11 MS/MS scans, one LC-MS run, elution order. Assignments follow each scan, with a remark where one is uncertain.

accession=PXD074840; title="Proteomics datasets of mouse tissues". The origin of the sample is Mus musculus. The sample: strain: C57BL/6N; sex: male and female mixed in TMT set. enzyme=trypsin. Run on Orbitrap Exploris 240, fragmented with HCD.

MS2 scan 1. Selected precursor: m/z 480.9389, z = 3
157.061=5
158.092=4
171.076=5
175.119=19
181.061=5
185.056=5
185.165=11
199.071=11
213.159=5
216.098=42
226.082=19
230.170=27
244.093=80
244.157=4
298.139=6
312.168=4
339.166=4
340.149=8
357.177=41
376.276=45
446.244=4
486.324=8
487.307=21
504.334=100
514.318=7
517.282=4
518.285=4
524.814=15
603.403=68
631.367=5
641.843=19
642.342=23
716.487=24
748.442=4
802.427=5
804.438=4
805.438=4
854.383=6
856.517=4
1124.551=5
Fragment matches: 175.12: y1, 854.38: y8, 524.81: b6++, 158.09: y1-NH3, 298.14: y5-H2O++, 487.31: b5-H2O++, 230.17: intact tag
Putative IDs:
1) (+229.16)-K(+229.16)GPSYGMSR (confidence 70%)
2) anything else (confidence 30%)

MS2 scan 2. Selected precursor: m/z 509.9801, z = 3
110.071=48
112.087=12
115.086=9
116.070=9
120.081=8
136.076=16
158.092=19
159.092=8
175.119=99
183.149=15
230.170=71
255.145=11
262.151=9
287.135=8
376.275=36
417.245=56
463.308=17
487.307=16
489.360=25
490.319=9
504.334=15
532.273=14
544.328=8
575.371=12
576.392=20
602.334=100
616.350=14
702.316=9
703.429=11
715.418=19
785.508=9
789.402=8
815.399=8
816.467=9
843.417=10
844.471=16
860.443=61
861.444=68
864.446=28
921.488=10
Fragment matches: 376.28: y1, 504.33: y3, 575.37: y4, 785.51: y6, 487.31: y3-NH3, 230.17: intact tag
Putative IDs:
1) AQGEK(+229.16)PLAGAK(+229.16) (confidence 70%)
2) anything else (confidence 30%)

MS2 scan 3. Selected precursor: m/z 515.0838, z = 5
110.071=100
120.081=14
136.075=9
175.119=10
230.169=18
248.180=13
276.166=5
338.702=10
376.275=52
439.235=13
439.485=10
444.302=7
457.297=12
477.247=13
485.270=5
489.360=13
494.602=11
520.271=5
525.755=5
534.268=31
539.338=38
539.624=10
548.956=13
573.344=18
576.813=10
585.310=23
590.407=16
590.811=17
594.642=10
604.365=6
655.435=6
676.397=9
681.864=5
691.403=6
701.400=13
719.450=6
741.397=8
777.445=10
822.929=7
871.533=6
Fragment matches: 175.12: y1, 444.30: b2, 573.34: b3, 701.40: b4, 477.25: b6++, 534.27: b7++, 590.81: b8++, 525.76: b7-NH3++, 681.86: b10-H2O++, 110.07: imm H, 136.08: imm Y, 230.17: intact tag
Putative IDs:
1) (+229.16)-TLEQHDNIVTHYK(+229.16)NMIR at M+1 (confidence 80%)
2) anything else (confidence 20%)

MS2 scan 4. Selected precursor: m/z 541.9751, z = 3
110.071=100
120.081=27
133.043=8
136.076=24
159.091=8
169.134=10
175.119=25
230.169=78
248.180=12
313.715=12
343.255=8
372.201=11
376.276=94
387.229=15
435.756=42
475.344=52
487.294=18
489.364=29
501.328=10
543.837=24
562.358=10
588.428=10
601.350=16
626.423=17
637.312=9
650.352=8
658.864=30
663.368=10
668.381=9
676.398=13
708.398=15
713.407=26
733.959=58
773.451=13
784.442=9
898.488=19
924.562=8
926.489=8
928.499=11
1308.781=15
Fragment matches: 376.28: y1, 475.34: y2, 588.43: y3, 543.84: y8++, 637.31: b5, 120.08: imm F, 230.17: intact tag
Putative IDs:
1) RFSM(+15.99)VIDNGIVK(+229.16) (confidence 75%)
2) anything else (confidence 25%)

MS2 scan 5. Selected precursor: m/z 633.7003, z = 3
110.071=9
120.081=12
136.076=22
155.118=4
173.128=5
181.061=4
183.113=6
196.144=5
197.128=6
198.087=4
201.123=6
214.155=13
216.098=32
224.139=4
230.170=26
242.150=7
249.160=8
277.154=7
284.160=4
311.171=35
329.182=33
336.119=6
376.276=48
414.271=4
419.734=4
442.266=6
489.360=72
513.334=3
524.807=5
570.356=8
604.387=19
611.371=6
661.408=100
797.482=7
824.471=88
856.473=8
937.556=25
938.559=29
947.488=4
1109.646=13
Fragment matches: 376.28: y1, 513.33: y2, 570.36: y3, 797.48: y6, 611.37: b5, 856.47: b8, 110.07: imm H, 120.08: imm F, 230.17: intact tag
Putative IDs:
1) (+229.16)-AAPAATSGFVGAVGHK(+229.16) (confidence 90%)
Share of listed intensity explained: 18%
Bonds covered: 6 of 15
Taxon: Mus musculus
Residues whose order the peaks leave open: A1-A5, T6-G8, F9-V10, G11-V13

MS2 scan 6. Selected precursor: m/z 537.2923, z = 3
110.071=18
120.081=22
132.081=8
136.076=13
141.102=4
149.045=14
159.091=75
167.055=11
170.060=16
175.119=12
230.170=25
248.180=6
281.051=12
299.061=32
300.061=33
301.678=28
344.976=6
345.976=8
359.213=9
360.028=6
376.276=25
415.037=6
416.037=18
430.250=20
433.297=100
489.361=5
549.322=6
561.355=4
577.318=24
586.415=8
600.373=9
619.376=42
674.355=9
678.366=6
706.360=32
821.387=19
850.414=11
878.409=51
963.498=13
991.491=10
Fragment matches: 376.28: y1, 433.30: y2, 619.38: y3, 359.21: b1, 430.25: b2, 577.32: b3, 706.36: b4, 821.39: b5, 878.41: b6, 991.49: b7, 301.68: y3-NH3++, 549.32: a3, 678.37: a4, 850.41: a6, 963.50: a7, 120.08: imm F, 159.09: imm W, 230.17: intact tag
Putative IDs:
1) (+229.16)-EAFEN(+0.98)GLWGK(+229.16) (confidence 99%)
Share of listed intensity explained: 67%
Bonds covered: 9 of 9
Taxon: Mus musculus
Residues whose order the peaks leave open: none

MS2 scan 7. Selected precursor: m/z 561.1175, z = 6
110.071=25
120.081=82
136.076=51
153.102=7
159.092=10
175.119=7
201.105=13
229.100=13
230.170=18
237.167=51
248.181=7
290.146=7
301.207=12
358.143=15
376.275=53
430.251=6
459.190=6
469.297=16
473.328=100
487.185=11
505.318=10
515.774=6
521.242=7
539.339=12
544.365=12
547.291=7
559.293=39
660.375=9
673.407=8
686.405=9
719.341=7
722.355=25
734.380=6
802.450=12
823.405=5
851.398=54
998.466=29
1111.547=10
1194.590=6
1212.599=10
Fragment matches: 175.12: y1, 290.15: y2, 734.38: y6, 515.77: b7++, 1111.55: b17++, 110.07: imm H, 120.08: imm F, 136.08: imm Y, 230.17: intact tag
Putative IDs:
1) HGSK(+229.16)PMYTPEPDIC(+57.02)HELLGHVPLFSDR (confidence 40%)
2) anything else (confidence 60%)

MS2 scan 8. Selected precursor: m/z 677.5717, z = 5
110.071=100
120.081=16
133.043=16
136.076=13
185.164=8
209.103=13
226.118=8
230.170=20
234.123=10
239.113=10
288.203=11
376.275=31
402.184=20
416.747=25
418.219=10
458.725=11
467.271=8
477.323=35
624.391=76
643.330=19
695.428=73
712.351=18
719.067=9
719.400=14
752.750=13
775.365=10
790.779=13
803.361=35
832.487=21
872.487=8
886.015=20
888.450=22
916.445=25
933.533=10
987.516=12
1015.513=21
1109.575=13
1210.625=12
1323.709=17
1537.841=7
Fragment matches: 376.28: y1, 477.32: y2, 624.39: y3, 695.43: y4, 832.49: y5, 416.75: y5++, 933.53: y6, 467.27: y6++, 719.07: y18+++, 752.75: y19+++, 418.22: b3, 643.33: b5, 803.36: b6, 402.18: b6++, 916.45: b7, 458.73: b7++, 1015.51: b8, 234.12: a2, 775.37: a6, 888.45: a7, 987.52: a8, 209.10: int(HA), 226.12: int(PQ), 239.11: int(TH), 110.07: imm H, 120.08: imm F, 133.04: imm C(cam), 230.17: intact tag, 719.40: y18+++ isotope
Putative IDs:
1) NFRPQC(+57.02)IVLTGGPMTRPALLDITHAFTK(+229.16) (confidence 90%)
Share of listed intensity explained: 83%
Bonds covered: 13 of 27
Taxon: Mus musculus
Residues whose order the peaks leave open: N1-R3, P4-Q5, G11-I22

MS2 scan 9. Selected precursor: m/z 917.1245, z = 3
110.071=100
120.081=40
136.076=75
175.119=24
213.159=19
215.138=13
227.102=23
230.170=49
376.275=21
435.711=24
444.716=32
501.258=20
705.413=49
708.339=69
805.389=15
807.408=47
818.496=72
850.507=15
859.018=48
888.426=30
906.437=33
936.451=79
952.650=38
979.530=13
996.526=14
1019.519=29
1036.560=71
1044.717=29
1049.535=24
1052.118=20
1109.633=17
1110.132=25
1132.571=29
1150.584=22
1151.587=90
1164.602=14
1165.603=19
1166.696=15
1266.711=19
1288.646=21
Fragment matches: 175.12: y1, 979.53: y8, 1036.56: y9, 1151.59: y10, 1288.65: y11, 708.34: b4, 807.41: b5, 936.45: b6, 1049.54: b7, 1150.58: b8, 1132.57: b8-H2O, 215.14: int(LT), 110.07: imm H, 120.08: imm F, 136.08: imm Y, 230.17: intact tag
Putative IDs:
1) (+229.16)-FDTDVELTYFHN(+0.98)GGILNYMIR at M+1 (confidence 90%)
Share of listed intensity explained: 54%
Bonds covered: 10 of 20
Taxon: Mus musculus
Residues whose order the peaks leave open: F1-D4, Y9-F10, G14-I20

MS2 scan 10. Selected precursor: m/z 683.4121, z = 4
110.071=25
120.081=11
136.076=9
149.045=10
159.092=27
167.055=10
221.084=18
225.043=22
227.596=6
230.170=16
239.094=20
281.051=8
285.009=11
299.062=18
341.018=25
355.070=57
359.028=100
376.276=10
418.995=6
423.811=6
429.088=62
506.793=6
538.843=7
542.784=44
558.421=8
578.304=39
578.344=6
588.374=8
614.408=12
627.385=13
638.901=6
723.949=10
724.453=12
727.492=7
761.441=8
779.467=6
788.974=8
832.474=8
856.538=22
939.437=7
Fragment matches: 376.28: y1, 423.81: y3++, 538.84: y5++, 588.37: y6++, 638.90: y7++, 723.95: y9++, 614.41: b4, 727.49: b5, 856.54: b6, 779.47: y10-H2O++, 159.09: imm W, 230.17: intact tag, 724.45: y9++ isotope
Putative IDs:
1) (+229.16)-GLTLIELWEGLTVDDIK(+229.16)K(+229.16) (confidence 99%)
Share of listed intensity explained: 21%
Bonds covered: 9 of 17
Taxon: Mus musculus
Residues whose order the peaks leave open: G1-L4, L7-E9, G10-L11, I16-K17

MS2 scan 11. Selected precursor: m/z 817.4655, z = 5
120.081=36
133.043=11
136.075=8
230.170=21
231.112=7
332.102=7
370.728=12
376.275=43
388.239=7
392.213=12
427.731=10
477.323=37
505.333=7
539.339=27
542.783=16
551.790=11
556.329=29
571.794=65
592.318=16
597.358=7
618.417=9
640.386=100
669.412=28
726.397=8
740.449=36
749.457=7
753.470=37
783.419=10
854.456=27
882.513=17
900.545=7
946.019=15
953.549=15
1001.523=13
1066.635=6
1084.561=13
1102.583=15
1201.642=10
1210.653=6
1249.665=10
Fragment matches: 376.28: y1, 477.32: y2, 640.39: y3, 753.47: y4, 882.51: y5, 953.55: y6, 1066.64: y7, 388.24: b2, 556.33: b4, 669.41: b5, 740.45: b6, 946.02: b14++, 1210.65: b19++, 1201.64: b19-H2O++, 332.10: int(C(+57.02)GN), 505.33: int(FK(+229.16)), 597.36: int(P(+15.99)VSALL), 618.42: int(IFK(+229.16)), 749.46: int(MIFK(+229.16)), 120.08: imm F, 133.04: imm C(cam), 136.08: imm Y, 230.17: intact tag
Putative IDs:
1) (+229.16)-SAPALAC(+57.02)GNAMIFK(+229.16)PSPFTP(+15.99)VSALLLAEIYTK(+229.16) at M+1 (confidence 35%)
2) (+229.16)-SAPALAC(+57.02)GNAM(+15.99)IFK(+229.16)PSPFTPVSALLLAEIYTK(+229.16) at M+1 (confidence 30%)
3) (+229.16)-SAPALAC(+57.02)GNAMIFK(+229.16)P(+15.99)SPFTPVSALLLAEIYTK(+229.16) at M+1 (confidence 10%)
4) (+229.16)-SAPALAC(+57.02)GNAMIFK(+229.16)PSP(+15.99)FTPVSALLLAEIYTK(+229.16) at M+1 (confidence 10%)
Taxon: Mus musculus